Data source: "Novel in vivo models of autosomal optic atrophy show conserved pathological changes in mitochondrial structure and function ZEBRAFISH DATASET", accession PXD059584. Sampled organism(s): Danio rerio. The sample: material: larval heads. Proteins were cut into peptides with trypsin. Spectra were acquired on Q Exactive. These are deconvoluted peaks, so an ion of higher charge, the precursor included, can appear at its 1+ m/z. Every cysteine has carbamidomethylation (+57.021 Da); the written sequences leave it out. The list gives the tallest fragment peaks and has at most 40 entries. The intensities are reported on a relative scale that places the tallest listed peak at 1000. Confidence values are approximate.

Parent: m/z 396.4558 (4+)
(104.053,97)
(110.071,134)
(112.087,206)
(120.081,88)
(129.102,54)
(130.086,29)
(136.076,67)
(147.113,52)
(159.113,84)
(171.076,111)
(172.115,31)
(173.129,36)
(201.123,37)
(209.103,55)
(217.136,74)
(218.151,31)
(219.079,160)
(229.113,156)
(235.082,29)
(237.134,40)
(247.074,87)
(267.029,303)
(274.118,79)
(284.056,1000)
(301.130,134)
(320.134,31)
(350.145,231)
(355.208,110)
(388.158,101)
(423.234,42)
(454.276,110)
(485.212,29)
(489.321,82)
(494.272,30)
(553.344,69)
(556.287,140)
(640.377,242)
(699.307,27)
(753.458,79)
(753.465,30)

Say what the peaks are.
147.113 y1, 218.151 y2, 355.208 y3, 454.276 y4, 553.344 y5, 640.377 y6, 753.465 y7, 301.130 b2, 388.158 b3, 485.212 b4, 699.307 b6, 129.102 y1-H2O, 130.086 y1-NH3, 201.123 y2-NH3, 423.234 SVVH internal, 104.053 imm(M), 110.071 imm(H), 136.076 imm(Y)

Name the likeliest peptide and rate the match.
YHSPVDMLSVVHAK
Assignment confidence: almost certain, 99%
Also possible: n/a